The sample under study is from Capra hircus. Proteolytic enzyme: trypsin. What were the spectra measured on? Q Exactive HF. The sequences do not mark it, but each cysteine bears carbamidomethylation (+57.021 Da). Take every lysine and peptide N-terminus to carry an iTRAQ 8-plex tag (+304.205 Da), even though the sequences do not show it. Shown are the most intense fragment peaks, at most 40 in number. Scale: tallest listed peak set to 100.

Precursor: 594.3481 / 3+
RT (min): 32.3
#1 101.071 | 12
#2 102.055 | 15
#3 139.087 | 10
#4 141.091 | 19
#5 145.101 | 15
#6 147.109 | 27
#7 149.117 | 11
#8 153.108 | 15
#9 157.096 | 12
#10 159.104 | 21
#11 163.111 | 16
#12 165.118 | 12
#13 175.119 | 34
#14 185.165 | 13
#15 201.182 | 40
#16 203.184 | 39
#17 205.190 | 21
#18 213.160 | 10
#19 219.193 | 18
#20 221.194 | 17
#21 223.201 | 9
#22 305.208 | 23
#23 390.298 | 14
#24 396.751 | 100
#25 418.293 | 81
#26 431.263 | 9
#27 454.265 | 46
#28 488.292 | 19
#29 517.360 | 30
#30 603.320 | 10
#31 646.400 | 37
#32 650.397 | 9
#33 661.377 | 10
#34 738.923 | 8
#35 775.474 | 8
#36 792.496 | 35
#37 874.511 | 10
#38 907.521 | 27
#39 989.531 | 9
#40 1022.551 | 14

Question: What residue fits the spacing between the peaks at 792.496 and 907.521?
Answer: Difference 115.025, in line with asparagine (N) with deamidation (residue mass 115.027).

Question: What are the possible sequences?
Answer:
1) LVEIDN[Deamidated]GKQR (confidence 0.99)

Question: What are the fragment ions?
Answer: immonium Q at 101.071 | immonium E at 102.055 | y1 at 175.119 | a1 at 390.298 | y4^2 at 396.751 | b1 at 418.293 | y5^2 at 454.265 | b2 at 517.360 | b3 at 646.400 | y4-17 at 775.474 | y4 at 792.496 | b5 at 874.511 | y5 at 907.521 | b6 at 989.531 | y6 at 1022.551

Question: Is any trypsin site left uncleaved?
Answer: After K8; 1 in total.

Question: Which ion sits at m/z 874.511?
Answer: mz=874.511; ion=b5; description=the first 5 residues (LVEID), charge 1+

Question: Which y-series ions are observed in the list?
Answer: y1, y4, y5 and y6.